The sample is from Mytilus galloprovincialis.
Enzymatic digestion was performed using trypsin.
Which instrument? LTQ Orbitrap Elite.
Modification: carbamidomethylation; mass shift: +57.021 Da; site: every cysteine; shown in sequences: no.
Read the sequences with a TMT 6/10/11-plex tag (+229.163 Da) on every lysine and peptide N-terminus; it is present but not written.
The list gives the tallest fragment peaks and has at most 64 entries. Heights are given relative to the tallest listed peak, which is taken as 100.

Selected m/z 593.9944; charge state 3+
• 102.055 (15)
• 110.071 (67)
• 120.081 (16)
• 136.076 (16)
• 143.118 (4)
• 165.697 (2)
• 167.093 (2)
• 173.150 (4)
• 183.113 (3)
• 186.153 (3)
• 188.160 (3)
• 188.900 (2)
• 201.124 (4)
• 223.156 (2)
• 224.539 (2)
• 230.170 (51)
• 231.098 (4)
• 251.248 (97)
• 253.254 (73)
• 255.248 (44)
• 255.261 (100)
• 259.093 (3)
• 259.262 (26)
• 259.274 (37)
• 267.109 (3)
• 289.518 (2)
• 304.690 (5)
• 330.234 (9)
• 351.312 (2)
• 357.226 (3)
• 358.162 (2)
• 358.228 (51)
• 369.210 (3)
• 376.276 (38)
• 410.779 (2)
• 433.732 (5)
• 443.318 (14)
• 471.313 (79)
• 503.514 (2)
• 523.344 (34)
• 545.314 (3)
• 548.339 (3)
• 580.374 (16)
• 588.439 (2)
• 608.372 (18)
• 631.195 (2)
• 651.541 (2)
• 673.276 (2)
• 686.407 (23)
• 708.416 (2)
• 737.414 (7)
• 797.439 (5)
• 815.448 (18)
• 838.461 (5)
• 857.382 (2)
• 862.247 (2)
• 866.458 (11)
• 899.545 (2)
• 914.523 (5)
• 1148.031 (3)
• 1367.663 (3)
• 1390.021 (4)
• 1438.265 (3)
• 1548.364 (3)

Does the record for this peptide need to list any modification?
None.

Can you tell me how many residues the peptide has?
It contains 10 residues.

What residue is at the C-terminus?
K = lysine.

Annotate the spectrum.
376.276 = y1, 523.344 = y2, 686.407 = y3, 815.448 = y4, 914.523 = y5, 358.228 = b1, 471.313 = b2, 608.372 = b3, 304.690 = b3++, 737.414 = b4, 369.210 = b4++, 866.458 = b5, 433.732 = b5++, 797.439 = y4-H2O, 330.234 = a1, 443.318 = a2, 580.374 = a3, 838.461 = a5, 231.098 = int(EE-CO), 259.093 = int(EE), 267.109 = int(HE), 358.162 = int(EEV), 102.055 = imm(E), 110.071 = imm(H), 120.081 = imm(F), 136.076 = imm(Y), 230.170 = intact tag

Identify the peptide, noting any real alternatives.
QLHEEVEYFK
How sure: 99%
Alternative assignments: none found

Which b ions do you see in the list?
b1, b2, b3, b4 and b5.

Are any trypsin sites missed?
Zero missed sites.